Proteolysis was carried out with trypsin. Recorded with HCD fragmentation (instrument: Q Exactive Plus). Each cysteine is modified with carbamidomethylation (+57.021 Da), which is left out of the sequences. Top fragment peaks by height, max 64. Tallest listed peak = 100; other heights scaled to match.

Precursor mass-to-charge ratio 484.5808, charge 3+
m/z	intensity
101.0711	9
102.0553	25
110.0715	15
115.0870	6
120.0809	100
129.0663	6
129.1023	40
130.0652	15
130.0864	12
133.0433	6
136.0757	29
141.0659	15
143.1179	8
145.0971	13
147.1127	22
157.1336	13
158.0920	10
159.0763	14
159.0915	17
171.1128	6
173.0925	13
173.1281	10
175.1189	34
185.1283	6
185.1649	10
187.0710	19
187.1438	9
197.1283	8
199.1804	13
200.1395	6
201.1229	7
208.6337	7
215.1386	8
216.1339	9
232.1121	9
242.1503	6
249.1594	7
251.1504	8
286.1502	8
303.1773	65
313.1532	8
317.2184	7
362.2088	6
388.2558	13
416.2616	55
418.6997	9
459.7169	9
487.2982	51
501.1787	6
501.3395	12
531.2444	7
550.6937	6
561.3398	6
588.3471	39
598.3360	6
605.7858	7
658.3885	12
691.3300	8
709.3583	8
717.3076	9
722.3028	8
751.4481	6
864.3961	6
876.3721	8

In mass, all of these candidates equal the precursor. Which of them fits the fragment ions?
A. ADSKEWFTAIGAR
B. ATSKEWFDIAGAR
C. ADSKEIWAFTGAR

The peptide is ADSKEWFTAIGAR (A). b and y ions with a match: 9 for A, 4 for B and 4 for C.

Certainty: 99%
What each peak is: {"int GA-CO": 101.0711, "imm. E": 102.0553, "imm. F": 120.0809, "int GA": 129.0663, "int IG-CO": 143.1179, "int TA-CO": 145.0971, "int AI-CO": 157.1336, "y1-NH3": 158.0920, "a2": 159.0763, "imm. W": 159.0915, "int IG": 171.1128, "int TA": 173.0925, "y1": 175.1189, "int AI": 185.1283, "b2": 187.0710, "y4²⁺": 208.6337, "int SK": 216.1339, "int AIG": 242.1503, "y3-NH3": 286.1502, "y3": 303.1773, "y4": 416.2616, "y5": 487.2982, "b5": 531.2444, "y6": 588.3471, "b7": 864.3961}